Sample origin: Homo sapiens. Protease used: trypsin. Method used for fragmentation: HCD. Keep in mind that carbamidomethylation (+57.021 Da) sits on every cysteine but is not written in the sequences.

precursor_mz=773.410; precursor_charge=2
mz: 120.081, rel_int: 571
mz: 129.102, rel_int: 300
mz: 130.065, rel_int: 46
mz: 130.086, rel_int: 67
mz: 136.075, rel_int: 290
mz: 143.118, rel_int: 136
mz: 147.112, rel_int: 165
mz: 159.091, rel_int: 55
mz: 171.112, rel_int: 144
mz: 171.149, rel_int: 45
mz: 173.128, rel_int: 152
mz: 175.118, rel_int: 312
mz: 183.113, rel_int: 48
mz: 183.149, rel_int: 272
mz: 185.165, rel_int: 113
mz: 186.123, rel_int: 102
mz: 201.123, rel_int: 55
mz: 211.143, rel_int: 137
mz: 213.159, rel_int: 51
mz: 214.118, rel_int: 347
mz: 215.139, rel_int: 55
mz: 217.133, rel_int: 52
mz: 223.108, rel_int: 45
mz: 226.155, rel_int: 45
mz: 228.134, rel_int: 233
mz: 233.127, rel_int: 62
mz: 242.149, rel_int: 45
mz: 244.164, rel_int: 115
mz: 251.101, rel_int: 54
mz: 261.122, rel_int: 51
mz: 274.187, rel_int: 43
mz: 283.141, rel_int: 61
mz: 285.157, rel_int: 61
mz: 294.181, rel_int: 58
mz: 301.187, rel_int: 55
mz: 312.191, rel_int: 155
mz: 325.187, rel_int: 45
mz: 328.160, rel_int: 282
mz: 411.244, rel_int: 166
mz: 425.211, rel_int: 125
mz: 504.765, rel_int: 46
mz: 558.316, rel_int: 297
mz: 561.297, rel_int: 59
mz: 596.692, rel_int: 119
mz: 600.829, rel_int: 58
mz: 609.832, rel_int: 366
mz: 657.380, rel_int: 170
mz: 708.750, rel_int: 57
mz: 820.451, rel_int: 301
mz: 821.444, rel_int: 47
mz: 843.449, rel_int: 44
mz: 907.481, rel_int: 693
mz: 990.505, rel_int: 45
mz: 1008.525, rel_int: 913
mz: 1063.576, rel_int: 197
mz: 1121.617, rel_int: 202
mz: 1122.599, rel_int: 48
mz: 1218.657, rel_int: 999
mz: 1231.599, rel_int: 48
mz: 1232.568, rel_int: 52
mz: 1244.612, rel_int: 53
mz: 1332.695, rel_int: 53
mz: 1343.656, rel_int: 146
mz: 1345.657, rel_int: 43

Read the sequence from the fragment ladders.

With m/z 773.410 and charge 2+, the precursor has a neutral mass of 1544.805 Da.

y ladder, starting at 19.018 for water plus a proton, read from the C-terminus:
y1 175.118: +156.100 = R
y2 274.187: +99.069 = V
y3 411.244: +137.057 = H
y4 558.316: +147.072 = F
y5 657.380: +99.064 = V
y6 820.451: +163.071 = Y
y7 907.481: +87.030 = S
y8 1008.525: +101.044 = T
y9 1121.617: +113.092 = L/I
y10 1218.657: +97.040 = P
y11 1332.695: +114.038 = N
From the final y ion to the whole peptide (MH+): 213.12 = a gap that fits G + R, or N + V (order open)

The b-ion series, read from the N-terminus, with a start of 1.007 (one proton):
b2 214.118: +213.111 = a gap that fits G + R, or N + V (order open)
b3 328.160: +114.042 = N
b4 425.211: +97.051 = P

Together the steps give [gap 213.111]NPLTSYVFHVR, with each open stretch written as its mass. Leu and Ile weigh the same, so both are written L.

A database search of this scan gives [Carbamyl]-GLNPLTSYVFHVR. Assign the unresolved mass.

[Carbamyl]-GL accounts for the 213.111 gap (calc. 213.111).
The peptide's calculated mass is 1544.810 Da.

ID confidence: very high
Fragment ions: 175.12 [y1] | 274.19 [y2] | 411.24 [y3] | 558.32 [y4] | 657.38 [y5] | 820.45 [y6] | 907.48 [y7] | 1008.53 [y8] | 504.77 [y8++] | 1121.62 [y9] | 1218.66 [y10] | 609.83 [y10++] | 1332.70 [y11] | 214.12 [b2] | 328.16 [b3] | 425.21 [b4] | 990.51 [y8-H2O] | 600.83 [y10-H2O++] | 186.12 [a2] | 183.15 [PL-CO internal] | 211.14 [PL internal] | 215.14 [LT internal] | 223.11 [SY-CO internal] | 228.13 [LN internal] | 251.10 [SY internal] | 294.18 [PLT-H2O internal] | 312.19 [PLT internal] | 325.19 [LNP internal] | 120.08 [imm F] | 136.08 [imm Y]